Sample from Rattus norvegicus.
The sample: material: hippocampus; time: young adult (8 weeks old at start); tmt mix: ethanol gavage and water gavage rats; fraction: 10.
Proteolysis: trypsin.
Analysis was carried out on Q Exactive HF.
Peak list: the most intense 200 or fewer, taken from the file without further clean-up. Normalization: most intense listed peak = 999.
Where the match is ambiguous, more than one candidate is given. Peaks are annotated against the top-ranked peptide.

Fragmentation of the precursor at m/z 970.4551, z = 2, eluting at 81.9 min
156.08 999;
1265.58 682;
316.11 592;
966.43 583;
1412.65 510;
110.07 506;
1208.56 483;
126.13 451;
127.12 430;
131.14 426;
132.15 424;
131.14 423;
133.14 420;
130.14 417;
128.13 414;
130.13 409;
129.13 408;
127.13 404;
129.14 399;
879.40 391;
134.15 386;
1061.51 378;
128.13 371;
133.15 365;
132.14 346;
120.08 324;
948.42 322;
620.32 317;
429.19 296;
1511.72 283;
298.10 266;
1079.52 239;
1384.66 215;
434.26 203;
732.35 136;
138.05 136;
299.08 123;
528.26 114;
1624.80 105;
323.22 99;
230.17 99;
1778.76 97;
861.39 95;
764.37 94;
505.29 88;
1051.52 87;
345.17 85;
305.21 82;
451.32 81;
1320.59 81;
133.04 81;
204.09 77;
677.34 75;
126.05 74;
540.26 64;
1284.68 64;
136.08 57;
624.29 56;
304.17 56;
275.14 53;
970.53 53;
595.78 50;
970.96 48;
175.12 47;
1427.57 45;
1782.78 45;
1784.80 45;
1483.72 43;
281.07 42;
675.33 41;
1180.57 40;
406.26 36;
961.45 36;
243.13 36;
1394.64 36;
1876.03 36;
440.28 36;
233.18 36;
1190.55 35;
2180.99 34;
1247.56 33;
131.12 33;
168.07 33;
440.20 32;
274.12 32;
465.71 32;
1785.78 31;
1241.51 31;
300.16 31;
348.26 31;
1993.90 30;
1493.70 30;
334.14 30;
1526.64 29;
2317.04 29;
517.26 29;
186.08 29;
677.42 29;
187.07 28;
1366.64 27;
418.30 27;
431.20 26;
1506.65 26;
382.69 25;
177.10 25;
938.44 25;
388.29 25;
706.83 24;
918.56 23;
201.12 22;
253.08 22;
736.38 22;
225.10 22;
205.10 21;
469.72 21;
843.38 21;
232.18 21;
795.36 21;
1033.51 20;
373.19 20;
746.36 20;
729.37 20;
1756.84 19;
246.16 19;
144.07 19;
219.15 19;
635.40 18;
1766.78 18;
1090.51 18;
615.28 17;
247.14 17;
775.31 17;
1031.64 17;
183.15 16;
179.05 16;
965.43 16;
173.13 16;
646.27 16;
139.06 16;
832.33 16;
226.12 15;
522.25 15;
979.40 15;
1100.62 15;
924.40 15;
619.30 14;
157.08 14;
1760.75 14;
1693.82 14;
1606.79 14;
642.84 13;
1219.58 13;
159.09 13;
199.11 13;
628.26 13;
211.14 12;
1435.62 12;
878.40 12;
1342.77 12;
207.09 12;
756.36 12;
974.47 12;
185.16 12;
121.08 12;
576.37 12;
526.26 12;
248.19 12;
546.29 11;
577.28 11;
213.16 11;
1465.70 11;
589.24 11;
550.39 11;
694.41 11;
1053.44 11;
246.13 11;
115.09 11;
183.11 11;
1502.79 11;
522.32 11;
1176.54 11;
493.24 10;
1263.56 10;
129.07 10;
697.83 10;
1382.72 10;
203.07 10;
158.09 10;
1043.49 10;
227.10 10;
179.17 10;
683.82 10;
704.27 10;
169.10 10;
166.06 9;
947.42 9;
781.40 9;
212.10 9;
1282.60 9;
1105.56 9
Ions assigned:
- 156.08: y1
- 1265.58: b10
- 316.11: y2
- 966.43: b7
- 1412.65: b11
- 110.07: H immonium
- 1208.56: b9
- 126.13: reporter ion
- 127.12: reporter ion
- 131.14: reporter ion
- 132.15: reporter ion
- 131.14: reporter ion
- 133.14: reporter ion
- 130.14: reporter ion
- 128.13: reporter ion
- 130.13: reporter ion
- 129.13: reporter ion
- 127.13: reporter ion
- 129.14: reporter ion
- 879.40: b6
- 134.15: reporter ion
- 1061.51: y9
- 128.13: reporter ion
- 133.15: reporter ion
- 132.14: reporter ion
- 120.08: F immonium
- 948.42: b7-H2O
- 620.32: b3
- 429.19: y3
- 1511.72: b12
- 298.10: y2-H2O
- 1079.52: b8
- 1384.66: a11
- 434.26: b1
- 732.35: y6
- 528.26: y4
- 1624.80: b13
- 861.39: y7
- 764.37: b5
- 505.29: b2
- 1051.52: a8
- 305.21: cleaved tag
- 1320.59: y12
- 133.04: C(cam) immonium
- 677.34: b4
- 304.17: internal-GFV
- 1483.72: a12
- 675.33: y5
- 1180.57: a9
- 406.26: a1
- 961.45: precursor-H2O++
- 243.13: internal-LE
- 1394.64: b11-H2O
- 1190.55: b9-H2O
- 1247.56: b10-H2O
- 274.12: internal-LC[Carbamidomethyl]
- 300.16: internal-LEG
- 1493.70: b12-H2O
- 334.14: internal-EGF
- 187.07: internal-AD
- 431.20: y7++
- 1506.65: y14
- 177.10: internal-GF-CO
- 938.44: a7
- 201.12: internal-SL
- 736.38: a5
- 205.10: internal-GF
- 843.38: y7-H2O
- 373.19: internal-VLC[Carbamidomethyl]
- 746.36: b5-H2O
- 219.15: internal-FV-CO
- 247.14: internal-FV
- 173.13: internal-SL-CO
- 522.25: y9-H2O++
- 157.08: y1 isotope
- 1606.79: b13-H2O
- 1435.62: y13
- 974.47: y8
- 185.16: internal-VL-CO
- 121.08: F immonium isotope
- 213.16: internal-VL
- 246.13: internal-LC[Carbamidomethyl]-CO
- 183.11: internal-SL-H2O
- 1176.54: y10
- 1263.56: y11
- 203.07: internal-SD
- 1043.49: y9-H2O
Likeliest peptide: [TMTpro]-EADGSDSLEGFVLC[Carbamidomethyl]H
Probability: 99%
Mods: a TMTpro tag on the N-terminus and carbamidomethylation on C14
Molecular formula: C76[13C]7H127N19[15N]2O30S
Calculated monoisotopic mass: 1938.8954 Da
Error: +0.1 ppm
Bond coverage: 14 of 14
Observed mass: 1938.896 Da
Termini: one end was not made by the enzyme
Stretches of unproven order: none